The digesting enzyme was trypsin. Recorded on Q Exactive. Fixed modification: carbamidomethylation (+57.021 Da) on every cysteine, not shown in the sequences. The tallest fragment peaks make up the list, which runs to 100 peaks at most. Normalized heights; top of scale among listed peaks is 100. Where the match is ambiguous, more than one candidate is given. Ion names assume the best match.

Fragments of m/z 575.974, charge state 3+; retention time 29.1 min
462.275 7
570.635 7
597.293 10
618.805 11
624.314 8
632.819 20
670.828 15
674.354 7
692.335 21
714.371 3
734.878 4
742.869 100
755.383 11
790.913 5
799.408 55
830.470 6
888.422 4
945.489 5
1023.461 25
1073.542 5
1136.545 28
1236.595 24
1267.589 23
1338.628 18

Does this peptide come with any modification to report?
No.

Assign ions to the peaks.
y12++ (742.869); y13++ (799.408); y10 (1236.595); y11++ (692.335); b10++ (632.819); y10++ (618.805); b10-NH3++ (624.314); y4 (462.275); y6 (674.354); y7 (830.470); y9 (1073.542); y8 (945.489)

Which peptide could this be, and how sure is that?
1. KITFYQDRPDIMAK | 0.99

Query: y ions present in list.
y4, y6, y7, y8, y9, y10, y11, y12 and y13.

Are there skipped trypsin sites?
Cleavage was missed after K1, for a total of 1.

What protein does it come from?
Puromycin-sensitive aminopeptidase (MPA1, Q8H0S9), residues 131 to 144 (shared; other genes: 5).